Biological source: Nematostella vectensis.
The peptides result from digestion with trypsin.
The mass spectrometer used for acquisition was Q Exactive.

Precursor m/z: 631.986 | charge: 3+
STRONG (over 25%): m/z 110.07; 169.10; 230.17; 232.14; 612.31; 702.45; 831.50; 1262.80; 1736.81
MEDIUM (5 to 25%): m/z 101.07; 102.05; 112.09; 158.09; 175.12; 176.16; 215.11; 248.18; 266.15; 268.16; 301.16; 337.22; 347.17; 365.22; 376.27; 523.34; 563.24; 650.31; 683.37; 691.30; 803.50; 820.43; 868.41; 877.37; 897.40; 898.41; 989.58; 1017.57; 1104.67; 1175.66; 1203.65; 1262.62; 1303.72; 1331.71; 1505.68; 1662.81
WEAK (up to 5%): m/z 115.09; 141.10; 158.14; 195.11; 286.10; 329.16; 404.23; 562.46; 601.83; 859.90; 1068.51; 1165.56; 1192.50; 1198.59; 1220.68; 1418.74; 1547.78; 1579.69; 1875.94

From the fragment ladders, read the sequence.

Neutral precursor mass: 1892.936 Da, from m/z 631.986 at charge 3+.

y ions read from the C-terminal end; the starting point is water plus a proton (19.018):
y1 175.12: +156.10 = R
y2 232.14: +57.02 = G
y3 347.17: +115.03 = maybe D
y5 563.24: +216.07 = tentatively D + T, or E + S, order unknown
y6 691.30: +128.06 = Q
y7 877.37: +186.07 = W
y9 1192.50: +315.13 = tentatively E + W, order unknown
From the end of the y ladder to the whole peptide (MH+): 701.44 = tentatively D + K(+229.16), after taking off the terminal +229.16, order unknown

b series from the N-terminal end, starting value H+ (1.007):
b2 702.45: +701.44 = tentatively D + K(+229.16), after taking off the terminal +229.16, order unknown
b3 831.50: +129.05 = E
b4 1017.57: +186.07 = W
b5 1203.65: +186.08 = W
b6 1331.71: +128.06 = Q
b7 1418.74: +87.03 = S
b8 1547.78: +129.04 = E
b9 1662.81: +115.03 = maybe D
The whole peptide (MH+ - H2O) lies 213.12 above the last b ion, matching tentatively G + R, or N + V, order unknown

Putting the steps together: (701.44 Da)EWWQSE(115.03 Da)GR. This is not a full sequence.

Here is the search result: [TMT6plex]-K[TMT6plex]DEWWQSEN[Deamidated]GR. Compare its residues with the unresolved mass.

- [TMT6plex]-K[TMT6plex]D: calculated 701.448, observed 701.44
- N[Deamidated]: calculated 115.027, observed 115.03
Total: 1892.942 Da calculated, 1892.936 Da from the precursor.

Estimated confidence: 99%
Fragment matches: imm(Q) at 101.07, imm(E) at 102.05, imm(R-NH3) at 112.09, y1-NH3 at 158.09, y1 at 175.12, y2-NH3 at 215.11, intact tag at 230.17, y2 at 232.14, y3-H2O at 329.16, y3 at 347.17, y5 at 563.24, y6 at 691.30, b2 at 702.45, a3 at 803.50, b3 at 831.50, y7 at 877.37, a4 at 989.58, b4 at 1017.57, a5 at 1175.66, y9 at 1192.50, b5 at 1203.65, a6 at 1303.72, b6 at 1331.71, b7 at 1418.74, b8 at 1547.78, b9 at 1662.81